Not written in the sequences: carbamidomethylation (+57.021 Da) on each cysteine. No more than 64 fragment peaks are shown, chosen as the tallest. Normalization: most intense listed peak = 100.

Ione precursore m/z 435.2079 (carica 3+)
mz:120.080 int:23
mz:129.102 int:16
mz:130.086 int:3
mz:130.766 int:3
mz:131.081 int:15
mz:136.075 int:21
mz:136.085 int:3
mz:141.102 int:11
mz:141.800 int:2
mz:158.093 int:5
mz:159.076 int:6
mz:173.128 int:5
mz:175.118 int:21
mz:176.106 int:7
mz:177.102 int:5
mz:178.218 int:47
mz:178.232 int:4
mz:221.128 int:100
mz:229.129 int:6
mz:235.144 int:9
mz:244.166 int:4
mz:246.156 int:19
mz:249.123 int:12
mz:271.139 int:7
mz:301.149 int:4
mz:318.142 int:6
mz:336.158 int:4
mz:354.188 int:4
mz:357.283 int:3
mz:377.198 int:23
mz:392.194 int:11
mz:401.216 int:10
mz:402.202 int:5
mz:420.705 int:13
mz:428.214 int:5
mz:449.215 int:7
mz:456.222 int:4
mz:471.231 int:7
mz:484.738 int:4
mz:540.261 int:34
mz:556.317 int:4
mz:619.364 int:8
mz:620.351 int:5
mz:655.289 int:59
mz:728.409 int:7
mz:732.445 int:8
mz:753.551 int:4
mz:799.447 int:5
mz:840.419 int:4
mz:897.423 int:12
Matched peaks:
- 175.118: y1
- 246.156: y2
- 377.198: y3
- 540.261: y4
- 655.289: y5
- 897.423: y6
- 449.215: y6 2+
- 484.738: y7 2+
- 249.123: b2
- 336.158: b3
- 158.093: y1-NH3
- 229.129: y2-NH3
- 318.142: b3-H2O
- 221.128: a2
- 131.081: int SA-CO
- 159.076: int SA
- 401.216: int SAK(gg)
- 120.080: immonium F
- 136.075: immonium Y
Top hit: TFSAK(gg)DYMAR (0.99)
Modifications: a diglycine remnant of ubiquitin on K5
Theoretical neutral mass: 1302.6027 Da
Matched intensity: 63%
Order taken from the database: T1-F2

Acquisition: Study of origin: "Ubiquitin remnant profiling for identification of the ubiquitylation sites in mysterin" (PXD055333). Sampled organism(s): Homo sapiens. Sample details: strain: HEK293T; material: cells; genotype: mysterin RING finger mutant (H4014N) overexpression; extract: K-ε-GG ubiquitin remnant peptide enrichment. Proteolysis: trypsin. The instrument in this experiment was Orbitrap Fusion Lumos; ions were fragmented by HCD.